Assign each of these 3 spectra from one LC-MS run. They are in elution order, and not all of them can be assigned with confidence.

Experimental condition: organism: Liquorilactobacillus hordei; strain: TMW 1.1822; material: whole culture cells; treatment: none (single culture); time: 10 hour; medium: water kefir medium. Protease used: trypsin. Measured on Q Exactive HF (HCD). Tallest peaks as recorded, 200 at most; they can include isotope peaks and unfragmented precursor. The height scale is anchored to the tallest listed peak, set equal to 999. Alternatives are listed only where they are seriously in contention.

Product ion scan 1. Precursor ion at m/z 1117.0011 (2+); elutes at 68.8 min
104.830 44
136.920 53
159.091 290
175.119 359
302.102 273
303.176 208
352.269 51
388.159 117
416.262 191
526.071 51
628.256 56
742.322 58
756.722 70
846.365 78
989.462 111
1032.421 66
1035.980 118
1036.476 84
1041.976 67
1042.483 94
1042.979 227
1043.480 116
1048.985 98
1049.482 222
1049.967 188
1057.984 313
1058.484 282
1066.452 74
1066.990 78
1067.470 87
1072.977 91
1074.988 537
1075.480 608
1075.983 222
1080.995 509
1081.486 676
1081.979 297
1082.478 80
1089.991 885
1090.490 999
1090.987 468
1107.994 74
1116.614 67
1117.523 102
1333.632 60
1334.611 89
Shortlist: no reliable match
Neutral mass: 2231.988 Da

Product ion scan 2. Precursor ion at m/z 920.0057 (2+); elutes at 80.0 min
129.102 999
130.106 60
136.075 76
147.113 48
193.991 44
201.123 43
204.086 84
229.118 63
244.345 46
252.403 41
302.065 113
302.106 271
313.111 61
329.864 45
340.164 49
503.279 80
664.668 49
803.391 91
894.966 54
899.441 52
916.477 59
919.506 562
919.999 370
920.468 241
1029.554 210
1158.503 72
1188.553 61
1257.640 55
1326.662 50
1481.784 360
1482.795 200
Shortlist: not identified
Neutral mass: 1837.997 Da

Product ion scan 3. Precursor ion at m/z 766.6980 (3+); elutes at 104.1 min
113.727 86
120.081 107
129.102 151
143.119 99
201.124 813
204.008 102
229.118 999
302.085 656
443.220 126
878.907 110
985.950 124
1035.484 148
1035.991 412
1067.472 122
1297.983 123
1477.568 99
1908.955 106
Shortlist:
- VEVDVADIDKFFEDEQGNTK	0.90
Backbone bonds with an ion: 5 of 19
Protein: Translation initiation factor IF-2 (infB, A0A3S6QUA8)
Neutral mass: 2297.072 Da
Order not shown by the fragments: V1-E2, A6-F11, F12-K20
Peaks accounted for:
120.081: F immonium
129.102: y1-H2O
201.124: a2
229.118: b2
443.220: b4
878.907: y15^2
985.950: y17^2
1035.484: y18^2
1067.472: y9